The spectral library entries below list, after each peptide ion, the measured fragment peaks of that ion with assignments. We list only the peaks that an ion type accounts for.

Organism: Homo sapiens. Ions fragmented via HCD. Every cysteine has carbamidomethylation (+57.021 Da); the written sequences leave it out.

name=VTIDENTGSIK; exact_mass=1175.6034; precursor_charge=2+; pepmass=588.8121
(102.056,12) [E immonium]  (129.103,28) [y1-H2O]  (130.087,13) [y1-NH3]  (147.114,23) [y1]  (173.129,57) [a2]  (183.114,15) [b2-H2O]  (187.145,41) [TI-CO internal]  (197.130,6) [TI-H2O internal]
(201.124,49) [b2]  (215.140,11) [TI internal]  (216.099,7) [NT internal]  (217.083,8) [DE-CO internal]  (229.119,9) [ID internal]  (245.078,19) [DE internal]  (296.198,9) [b3-H2O]  (404.253,9) [y4]
(488.754,6) [y9^2]  (505.300,8) [y5]  (619.344,15) [y6]  (748.388,27) [y7]  (863.415,100) [y8]  (976.499,80) [y9]  (1077.547,26) [y10]
$$$$
Confidence: 99%

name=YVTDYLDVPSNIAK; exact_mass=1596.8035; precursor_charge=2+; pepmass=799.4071
(129.102,27) [y1-H2O]  (130.086,5) [y1-NH3]  (136.076,74) [Y immonium]  (147.113,10) [y1]  (201.124,6) [y2-NH3]  (217.081,7) [TD internal]  (218.150,11) [y2]  (235.144,100) [a2]
(249.160,4) [YL-CO internal]  (263.139,73) [b2]  (277.154,5) [YL internal]  (279.098,4) [DY internal]  (299.136,9) [PSN internal]  (364.185,8) [b3]  (380.145,20) [TDY internal]  (392.181,9) [DYL internal]
(412.220,11) [PSNI internal]  (445.276,5) [y4]  (461.206,5) [b4-H2O]  (479.213,14) [b4]  (483.253,6) [PSNIA internal]  (493.226,5) [TDYL internal]  (614.284,5) [a5]  (629.361,91) [y6]
(642.276,5) [b5]  (728.430,32) [y7]  (843.454,48) [y8]  (956.539,32) [y9]  (1119.605,12) [y10]  (1234.631,7) [y11]  (1335.671,18) [y12]
$$$$
Confidence: 99%

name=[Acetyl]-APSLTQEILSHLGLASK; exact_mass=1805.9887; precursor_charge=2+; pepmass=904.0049
(129.103,7) [y1-H2O]  (147.113,7) [y1]  (157.097,8) [PS-CO internal]  (167.082,23) [PS-H2O internal]  (185.092,20) [PS internal]  (211.108,9) [b2]  (230.114,6) [TQ internal]  (234.145,21) [y2]
(258.109,4) [QE internal]  (270.146,6) [a3]  (280.129,42) [b3-H2O]  (280.165,29) [PSL-H2O internal]  (298.140,18) [b3]  (298.176,11) [PSL internal]  (305.182,25) [y3]  (359.157,8) [TQE internal]
(393.214,27) [b4-H2O]  (399.224,25) [PSLT internal]  (411.223,7) [b4]  (418.267,8) [y4]  (472.242,7) [LTQE internal]  (475.288,35) [y5]  (494.260,6) [b5-H2O]  (512.271,10) [b5]
(527.284,17) [PSLTQ internal]  (588.373,23) [y6]  (639.860,6) [y12-NH3^2]  (656.326,35) [PSLTQE internal]  (698.895,10) [y13^2]  (725.433,26) [y7]  (755.438,8) [y14^2]  (798.951,4) [y15^2]
(812.463,50) [y8]  (838.473,22) [y16-H2O^2]  (847.478,100) [y16^2]  (894.999,5) [precursor-H2O^2]  (895.499,7) [precursor-H2O^2 isotope]  (925.547,50) [y9]  (1038.632,39) [y10]  (1149.657,7) [y11-H2O]
(1167.674,34) [y11]  (1277.719,6) [y12-H2O]  (1278.710,16) [y12-NH3]  (1295.736,23) [y12]  (1332.713,5) [b12]  (1396.782,42) [y13]  (1502.827,4) [b14]  (1509.855,4) [y14]
(1596.907,6) [y15]
$$$$
Confidence: 99%

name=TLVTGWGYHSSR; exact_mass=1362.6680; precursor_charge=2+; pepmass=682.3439
(110.072,37) [H immonium]  (136.076,25) [Y immonium]  (159.092,6) [W immonium]  (173.129,7) [VT-CO internal]  (175.120,41) [y1]  (185.166,8) [LV-CO internal]  (187.145,100) [a2]  (201.124,17) [VT internal]
(213.161,20) [LV internal]  (215.140,67) [b2]  (244.108,5) [GW internal]  (314.208,5) [b3]  (349.185,18) [y3]  (475.217,8) [y8^2]  (486.245,22) [y4]  (525.741,7) [y9^2]
(649.308,7) [y5]  (706.330,67) [y6]  (949.429,55) [y8]  (1050.483,73) [y9]  (1149.566,32) [y10]
$$$$
Confidence: 99%

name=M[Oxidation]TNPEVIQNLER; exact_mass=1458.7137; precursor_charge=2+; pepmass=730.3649
(175.118,10) [y1]  (185.091,9) [b2-CH4SO]  (199.107,2) [PE-CO internal]  (221.095,4) [a2]  (227.101,3) [PE internal]  (231.079,6) [b2-H2O]  (249.088,46) [b2]  (299.134,4) [b3-CH4SO]
(304.161,4) [y2]  (326.169,4) [PEV internal]  (345.122,5) [b3-H2O]  (363.132,16) [b3]  (531.286,6) [y4]  (549.300,16) [y9^2]  (606.322,2) [y10^2]  (659.344,16) [y5]
(688.294,5) [b6]  (772.431,31) [y6]  (871.495,17) [y7]  (1000.536,7) [y8]  (1097.590,100) [y9]  (1211.632,17) [y10]
$$$$
Confidence: 99%